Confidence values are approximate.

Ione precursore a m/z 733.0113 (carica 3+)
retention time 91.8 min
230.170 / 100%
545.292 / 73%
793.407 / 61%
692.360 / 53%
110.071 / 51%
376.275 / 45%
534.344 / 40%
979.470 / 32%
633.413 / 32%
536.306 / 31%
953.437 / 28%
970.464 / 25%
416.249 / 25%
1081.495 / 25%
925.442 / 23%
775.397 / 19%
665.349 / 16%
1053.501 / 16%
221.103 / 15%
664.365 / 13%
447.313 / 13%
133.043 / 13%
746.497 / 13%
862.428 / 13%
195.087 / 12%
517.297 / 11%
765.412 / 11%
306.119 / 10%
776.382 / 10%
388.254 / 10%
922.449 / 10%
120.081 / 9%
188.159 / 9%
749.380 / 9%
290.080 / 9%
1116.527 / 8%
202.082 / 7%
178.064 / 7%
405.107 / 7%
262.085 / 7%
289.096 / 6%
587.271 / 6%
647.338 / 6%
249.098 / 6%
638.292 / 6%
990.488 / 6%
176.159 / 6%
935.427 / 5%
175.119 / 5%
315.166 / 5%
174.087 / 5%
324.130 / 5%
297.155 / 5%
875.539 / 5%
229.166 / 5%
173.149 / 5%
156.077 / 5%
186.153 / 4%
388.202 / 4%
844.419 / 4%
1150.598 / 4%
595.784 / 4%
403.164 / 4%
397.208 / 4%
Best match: [TMT6plex]-WEFTC[Carbamidomethyl]QHGEQEC[Carbamidomethyl]K[TMT6plex]
Reliability: confident, 99%
Modifications: a TMT 6/10/11-plex tag on the N-terminus, carbamidomethylation on C5, carbamidomethylation on C12 and a TMT 6/10/11-plex tag on K13
Bonds covered: 12 of 12
Residues the ladder does not order: none
Fragment annotation: 376.28: y1+ | 536.31: y2+ | 665.35: y3+ | 397.21: y4++ | 922.45: y5+ | 979.47: y6+ | 1116.53: y7+ | 416.25: b1+ | 545.29: b2+ | 692.36: b3+ | 793.41: b4+ | 953.44: b5+ | 1081.50: b6+ | 638.29: b8++ | 647.34: y3-H2O+ | 776.38: y4-NH3+ | 388.20: y4-H2O++ | 775.40: b4-H2O+ | 935.43: b5-H2O+ | 388.25: a1+ | 517.30: a2+ | 664.37: a3+ | 765.41: a4+ | 925.44: a5+ | 1053.50: a6+ | 195.09: internal HG | 262.09: internal TC[Carbamidomethyl] | 289.10: internal C[Carbamidomethyl]Q | 290.08: internal EC[Carbamidomethyl] | 306.12: internal HGE-H2O | 324.13: internal HGE | 110.07: imm. H | 120.08: imm. F | 133.04: imm. C(cam) | 230.17: intact tag

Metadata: This sample is of Sus scrofa domesticus origin. The peptides come from proteins digested with trypsin. Peptides were fragmented with HCD and the spectra were recorded on Orbitrap Fusion Lumos.